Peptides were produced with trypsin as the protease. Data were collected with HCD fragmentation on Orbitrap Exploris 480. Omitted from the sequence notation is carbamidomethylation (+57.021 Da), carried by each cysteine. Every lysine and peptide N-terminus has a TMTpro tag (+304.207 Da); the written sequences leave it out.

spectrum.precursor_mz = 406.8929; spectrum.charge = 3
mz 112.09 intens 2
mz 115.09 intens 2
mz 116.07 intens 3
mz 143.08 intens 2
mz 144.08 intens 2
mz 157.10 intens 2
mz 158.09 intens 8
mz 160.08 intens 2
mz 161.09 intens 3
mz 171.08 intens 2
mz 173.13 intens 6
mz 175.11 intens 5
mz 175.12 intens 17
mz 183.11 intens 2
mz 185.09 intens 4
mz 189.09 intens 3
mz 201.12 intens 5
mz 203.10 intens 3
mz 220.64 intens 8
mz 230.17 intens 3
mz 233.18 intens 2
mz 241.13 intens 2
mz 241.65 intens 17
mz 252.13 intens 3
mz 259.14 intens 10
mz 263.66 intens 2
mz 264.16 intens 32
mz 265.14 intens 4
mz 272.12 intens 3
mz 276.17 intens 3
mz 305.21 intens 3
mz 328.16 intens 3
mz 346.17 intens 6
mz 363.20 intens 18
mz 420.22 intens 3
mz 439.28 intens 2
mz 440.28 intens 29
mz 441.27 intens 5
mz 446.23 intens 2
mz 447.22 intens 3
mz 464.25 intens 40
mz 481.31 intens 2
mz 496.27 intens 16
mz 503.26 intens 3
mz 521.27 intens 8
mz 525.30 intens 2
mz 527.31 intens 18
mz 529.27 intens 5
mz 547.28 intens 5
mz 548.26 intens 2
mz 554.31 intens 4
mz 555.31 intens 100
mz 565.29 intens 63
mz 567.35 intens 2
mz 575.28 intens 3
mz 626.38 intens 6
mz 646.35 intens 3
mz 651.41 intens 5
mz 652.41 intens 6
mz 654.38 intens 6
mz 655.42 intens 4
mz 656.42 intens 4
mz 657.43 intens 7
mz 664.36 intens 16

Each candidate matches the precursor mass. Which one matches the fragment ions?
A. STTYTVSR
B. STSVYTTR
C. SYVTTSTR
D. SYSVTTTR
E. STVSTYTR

SYVTTSTR, labeled C.

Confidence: 99%
Explained peaks:
112.09,imm. R-NH3
158.09,y1-NH3
161.09,int(TS-CO)
171.08,int(TS-H2O)
173.13,int(VT-CO)
175.11,int(TT-CO)
175.12,y1
183.11,int(VT-H2O)
185.09,int(TT-H2O)
189.09,int(TS)
201.12,int(VT)
203.10,int(TT)
259.14,y2-NH3
276.17,y2
305.21,whole tag
346.17,y3-NH3
363.20,y3
446.23,y4-H2O
447.22,y4-NH3
464.25,y4
527.31,a2
547.28,y5-H2O
548.26,y5-NH3
555.31,b2
565.29,y5
626.38,a3
646.35,y6-H2O
654.38,b3
664.36,y6